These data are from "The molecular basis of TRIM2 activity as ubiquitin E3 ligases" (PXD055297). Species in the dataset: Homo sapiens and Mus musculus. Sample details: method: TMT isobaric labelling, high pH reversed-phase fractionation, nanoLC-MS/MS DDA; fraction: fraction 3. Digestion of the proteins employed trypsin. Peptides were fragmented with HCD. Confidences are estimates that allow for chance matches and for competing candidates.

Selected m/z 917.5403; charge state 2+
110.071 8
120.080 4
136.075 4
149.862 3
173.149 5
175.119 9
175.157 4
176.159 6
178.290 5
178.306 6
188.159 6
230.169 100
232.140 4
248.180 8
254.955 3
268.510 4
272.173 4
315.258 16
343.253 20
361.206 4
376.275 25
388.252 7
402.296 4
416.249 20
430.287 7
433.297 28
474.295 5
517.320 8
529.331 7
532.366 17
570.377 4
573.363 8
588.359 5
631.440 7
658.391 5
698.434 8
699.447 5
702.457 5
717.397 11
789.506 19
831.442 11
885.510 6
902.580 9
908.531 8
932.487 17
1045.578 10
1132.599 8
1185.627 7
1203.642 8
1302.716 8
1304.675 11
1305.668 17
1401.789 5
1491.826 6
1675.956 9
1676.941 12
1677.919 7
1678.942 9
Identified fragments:
230.169	intact tag
315.258	a(1)
343.253	b(1)
376.275	y(1)
402.296	a(2)
430.287	b(2)
433.297	y(2)
517.320	b(3)
532.366	y(3)
588.359	b(4)
631.440	y(4)
717.397	b(5)
789.506	y(6)
831.442	b(6)
902.580	y(7)
908.531	p-H2O^2+
932.487	b(7)
1045.578	b(8)
1132.599	b(9)
1185.627	b(10)-H2O
1203.642	b(10)
1302.716	b(11)
1401.789	b(12)
1491.826	y(13)
First choice: (tmt)-ISSAENTISAVVGK(tmt)
Assignment confidence: 0.99
Not ruled out: none close
Mods: a TMT 6/10/11-plex tag on the N-terminus and a TMT 6/10/11-plex tag on K14
Backbone bonds with an ion: 13 of 13
From protein: WD repeat-containing protein 19 (Wdr19, Q3UGF1)
Position in protein: 195-208
Neutral mass: 1833.066 Da
Residues whose order the peaks leave open: none